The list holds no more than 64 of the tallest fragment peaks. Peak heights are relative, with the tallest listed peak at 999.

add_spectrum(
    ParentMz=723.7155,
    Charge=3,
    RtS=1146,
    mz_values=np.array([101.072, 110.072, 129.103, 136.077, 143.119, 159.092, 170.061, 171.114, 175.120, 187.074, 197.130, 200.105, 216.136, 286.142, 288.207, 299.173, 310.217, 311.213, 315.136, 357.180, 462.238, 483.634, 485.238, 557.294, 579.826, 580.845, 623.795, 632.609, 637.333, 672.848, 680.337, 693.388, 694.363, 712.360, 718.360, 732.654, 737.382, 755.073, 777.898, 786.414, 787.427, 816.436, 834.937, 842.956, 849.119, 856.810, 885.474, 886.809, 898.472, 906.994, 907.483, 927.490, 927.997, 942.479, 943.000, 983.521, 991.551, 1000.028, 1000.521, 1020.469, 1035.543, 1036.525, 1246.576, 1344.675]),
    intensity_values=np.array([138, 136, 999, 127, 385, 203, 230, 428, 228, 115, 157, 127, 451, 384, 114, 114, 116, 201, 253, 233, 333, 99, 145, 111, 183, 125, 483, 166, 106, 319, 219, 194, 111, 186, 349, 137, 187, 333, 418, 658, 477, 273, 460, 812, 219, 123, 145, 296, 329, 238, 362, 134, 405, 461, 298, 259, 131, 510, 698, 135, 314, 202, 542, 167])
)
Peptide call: VADAQIQVADAHEKGFWKR (high, 99%)
Modified residues: none
Matched intensity: 43%
Bond coverage: 11 of 18
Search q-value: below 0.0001
Protein match: Small acid-soluble spore protein, alpha/beta-type, conserved site (DEACI_0550, A0A8S0W237)
Position in protein: 642-660
Organism: Acididesulfobacillus acetoxydans
Neutral mass: 2168.125 Da
Order not fixed by the main ion series: Q7-V8, A11-K14, G15-K18
Assignments: 175.120 y1; 693.388 y5; 579.826 y9²⁺; 637.333 y10²⁺; 1344.675 y11; 672.848 y11²⁺; 786.414 y13²⁺; 842.956 y14²⁺; 906.994 y15²⁺; 1000.028 y17²⁺; 1035.543 y18²⁺; 171.114 b2; 286.142 b3; 357.180 b4; 485.238 b5; 777.898 y13-NH3²⁺; 898.472 y15-NH3²⁺; 143.119 a2; 299.173 internal QVA; 462.238 internal EKGF; 101.072 Imm-Q; 110.072 Imm-H; 159.092 Imm-W; 1000.521 y17²⁺+i

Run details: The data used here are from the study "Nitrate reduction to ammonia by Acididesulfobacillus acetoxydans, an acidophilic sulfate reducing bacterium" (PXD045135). In terms of species, the sample is from Acididesulfobacillus acetoxydans. The sample: strain: DSM 29876; material: cells; medium: anoxic basal medium with glycerol and yeast extract; time: mid-exponential phase; treatment: sulfate as electron acceptor (20 mM sulfate). Enzyme used for proteolysis: trypsin. Instrument = Orbitrap Exploris 480; fragmentation = HCD.